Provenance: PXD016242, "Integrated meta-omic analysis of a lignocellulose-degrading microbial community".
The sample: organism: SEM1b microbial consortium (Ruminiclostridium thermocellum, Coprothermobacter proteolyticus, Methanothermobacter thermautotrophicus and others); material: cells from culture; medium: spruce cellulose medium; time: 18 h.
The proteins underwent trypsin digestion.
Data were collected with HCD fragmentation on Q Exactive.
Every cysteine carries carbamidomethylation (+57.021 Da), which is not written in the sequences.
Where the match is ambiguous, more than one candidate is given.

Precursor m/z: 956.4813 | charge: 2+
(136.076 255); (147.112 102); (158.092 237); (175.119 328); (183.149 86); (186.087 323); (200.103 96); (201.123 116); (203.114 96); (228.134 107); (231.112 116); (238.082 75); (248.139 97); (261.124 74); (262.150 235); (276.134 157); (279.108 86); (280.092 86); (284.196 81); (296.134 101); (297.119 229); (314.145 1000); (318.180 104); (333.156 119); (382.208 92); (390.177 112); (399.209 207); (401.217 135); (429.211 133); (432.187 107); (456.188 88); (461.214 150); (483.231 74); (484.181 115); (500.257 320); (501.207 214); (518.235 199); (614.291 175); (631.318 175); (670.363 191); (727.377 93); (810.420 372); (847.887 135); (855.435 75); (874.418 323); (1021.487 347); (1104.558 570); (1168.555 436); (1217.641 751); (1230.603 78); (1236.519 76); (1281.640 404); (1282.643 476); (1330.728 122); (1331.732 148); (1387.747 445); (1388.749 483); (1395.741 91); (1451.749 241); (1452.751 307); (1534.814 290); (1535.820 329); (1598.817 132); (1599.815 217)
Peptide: NAQFGILFFGM(+15.99)GITHSR
Certainty: firm
Molecular formula: C87H130N24O23S | Share of listed intensity explained: 82% | Cleavages seen: 13 of 16 | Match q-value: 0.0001 | Stretches of unproven order: N1-A2, G10-M11, G12-I13
Peak assignments:
(136.076 255) unassigned; (147.112 102) unassigned; (158.092 237) a2; (175.119 328) y1; (183.149 86) unassigned; (186.087 323) b2; (200.103 96) int(AQ); (201.123 116) unassigned; (203.114 96) unassigned; (228.134 107) unassigned; (231.112 116) unassigned; (238.082 75) unassigned; (248.139 97) int(QF-CO); (261.124 74) unassigned; (262.150 235) y2; (276.134 157) int(QF); (279.108 86) unassigned; (280.092 86) unassigned; (284.196 81) int(GIL); (296.134 101) b3-H2O; (297.119 229) b3-NH3; (314.145 1000) b3; (318.180 104) int(FGI); (333.156 119) int(QFG); (382.208 92) unassigned; (390.177 112) unassigned; (399.209 207) y3; (401.217 135) unassigned; (429.211 133) unassigned; (432.187 107) unassigned; (456.188 88) unassigned; (461.214 150) b4; (483.231 74) y4-NH3; (484.181 115) unassigned; (500.257 320) y4; (501.207 214) b5-NH3; (518.235 199) b5; (614.291 175) b6-NH3; (631.318 175) b6; (670.363 191) y6; (727.377 93) b7-NH3; (810.420 372) y8-CH4SO; (847.887 135) unassigned; (855.435 75) unassigned; (874.418 323) y8; (1021.487 347) y9; (1104.558 570) y10-CH4SO; (1168.555 436) y10; (1217.641 751) y11-CH4SO; (1230.603 78) unassigned; (1236.519 76) unassigned; (1281.640 404) y11; (1282.643 476) y11 isotope; (1330.728 122) y12-CH4SO; (1331.732 148) y12-CH4SO isotope; (1387.747 445) y13-CH4SO; (1388.749 483) y13-CH4SO isotope; (1395.741 91) unassigned; (1451.749 241) y13; (1452.751 307) y13 isotope; (1534.814 290) y14-CH4SO; (1535.820 329) y14-CH4SO isotope; (1598.817 132) y14; (1599.815 217) y14 isotope